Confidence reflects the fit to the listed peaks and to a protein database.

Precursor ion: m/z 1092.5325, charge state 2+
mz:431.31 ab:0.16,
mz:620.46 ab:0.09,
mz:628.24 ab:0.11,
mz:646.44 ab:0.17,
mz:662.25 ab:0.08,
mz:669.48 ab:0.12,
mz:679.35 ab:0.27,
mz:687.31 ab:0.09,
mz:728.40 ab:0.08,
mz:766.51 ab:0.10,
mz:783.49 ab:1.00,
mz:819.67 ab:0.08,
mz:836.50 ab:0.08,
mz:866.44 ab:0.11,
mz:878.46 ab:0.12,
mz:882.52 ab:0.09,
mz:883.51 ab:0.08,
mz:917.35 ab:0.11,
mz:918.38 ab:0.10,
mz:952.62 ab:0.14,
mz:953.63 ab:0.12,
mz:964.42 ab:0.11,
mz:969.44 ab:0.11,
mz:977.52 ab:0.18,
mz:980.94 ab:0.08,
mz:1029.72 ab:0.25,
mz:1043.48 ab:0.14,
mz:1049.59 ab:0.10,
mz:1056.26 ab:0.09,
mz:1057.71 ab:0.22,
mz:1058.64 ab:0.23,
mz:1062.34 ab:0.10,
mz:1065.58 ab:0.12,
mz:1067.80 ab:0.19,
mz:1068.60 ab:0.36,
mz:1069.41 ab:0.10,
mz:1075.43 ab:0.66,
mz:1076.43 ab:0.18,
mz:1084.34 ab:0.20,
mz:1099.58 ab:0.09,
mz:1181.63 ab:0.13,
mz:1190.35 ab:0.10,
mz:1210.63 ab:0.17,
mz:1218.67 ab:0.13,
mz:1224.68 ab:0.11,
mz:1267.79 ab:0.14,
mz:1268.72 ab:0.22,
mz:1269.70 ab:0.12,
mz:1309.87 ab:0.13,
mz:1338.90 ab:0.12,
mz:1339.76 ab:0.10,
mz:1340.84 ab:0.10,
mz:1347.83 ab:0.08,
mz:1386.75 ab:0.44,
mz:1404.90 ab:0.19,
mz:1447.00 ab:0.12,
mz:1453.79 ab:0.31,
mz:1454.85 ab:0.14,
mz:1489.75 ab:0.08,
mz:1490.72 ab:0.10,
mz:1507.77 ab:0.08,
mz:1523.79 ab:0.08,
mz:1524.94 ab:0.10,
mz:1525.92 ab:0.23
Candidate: ALSGM(+15.99)NAANASIDSSVTFGNLK
How sure: 0.90
Not ruled out: none
PTMs: oxidation on M5; Chemical formula: C91H150N26O34S; Theoretical neutral mass: 2183.0528 Da; Matched intensity: 13%; Bonds covered: 6 of 21; Neutral mass: 2183.050 Da; Residues whose order the peaks leave open: A1-A7, A8-N9, S11-D13, S14-V16, T17-F18, G19-K22
Assignments:
431.31 y4
679.35 y6
952.62 y9
1267.79 y12
1338.90 y13
1523.79 y15
1049.59 y10-18
1099.58 b12-18
1339.76 y13 13C
1524.94 y15 13C

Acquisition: Species sampled: Cutibacterium granulosum DSM 20700. The protein sample was treated with trypsin for digestion. Setup: Orbitrap Fusion Lumos, CID. Fragment masses are of low resolution, good to about 0.5 m/z.